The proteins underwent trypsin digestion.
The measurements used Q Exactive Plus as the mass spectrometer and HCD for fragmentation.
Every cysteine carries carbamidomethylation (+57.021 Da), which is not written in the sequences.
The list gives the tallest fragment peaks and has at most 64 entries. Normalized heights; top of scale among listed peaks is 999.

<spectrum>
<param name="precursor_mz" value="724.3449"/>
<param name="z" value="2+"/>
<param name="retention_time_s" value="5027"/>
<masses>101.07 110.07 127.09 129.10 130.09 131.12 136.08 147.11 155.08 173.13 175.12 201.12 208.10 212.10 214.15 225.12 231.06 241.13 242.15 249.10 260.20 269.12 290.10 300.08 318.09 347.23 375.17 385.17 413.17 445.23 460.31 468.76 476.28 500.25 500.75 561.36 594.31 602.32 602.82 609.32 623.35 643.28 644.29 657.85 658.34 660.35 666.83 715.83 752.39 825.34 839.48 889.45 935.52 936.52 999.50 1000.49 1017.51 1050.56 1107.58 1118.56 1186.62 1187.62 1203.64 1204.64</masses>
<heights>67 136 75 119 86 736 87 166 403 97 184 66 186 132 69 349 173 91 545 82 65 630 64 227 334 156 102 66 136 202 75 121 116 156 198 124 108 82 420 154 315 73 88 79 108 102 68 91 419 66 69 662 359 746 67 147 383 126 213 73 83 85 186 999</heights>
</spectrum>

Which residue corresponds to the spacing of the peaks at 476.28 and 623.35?
The interval measures 147.07 and matches phenylalanine (F), residue mass 147.07.

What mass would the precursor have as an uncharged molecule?
Mass (neutral) 1446.675 Da, computed as (m/z − 1.00728) × 2.

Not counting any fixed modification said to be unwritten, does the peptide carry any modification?
Yes. Reportable: deamidation on N2.

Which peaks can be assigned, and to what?
  175.12 y(1)
  476.28 y(4)
  623.35 y(5)
  752.39 y(6)
  889.45 y(7)
  445.23 y(7)++
  1017.51 y(8)
  609.32 y(10)++
  666.83 y(11)++
  231.06 b(2)
  318.09 b(3)
  825.34 b(7)
  999.50 y(8)-H2O
  1000.49 y(8)-NH3
  500.25 y(8)-H2O++
  500.75 y(8)-NH3++
  300.08 b(3)-H2O
  290.10 a(3)
  715.83 precursor-NH3++
  101.07 Imm-Q
  110.07 Imm-H

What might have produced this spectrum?
DN(deam)SIQHEFSLTR
Estimated probability: 0.99
Other candidates: none close

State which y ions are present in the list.
y1, y4, y5, y6, y7, y8, y10 and y11.

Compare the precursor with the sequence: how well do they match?
Since the calculated m/z is 724.3442, the error works out to +0.9 ppm.

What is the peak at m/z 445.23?
m/z 445.23 is assigned as y(7)++, that is, the last 7 residues (HEFSLTR), charge 2+.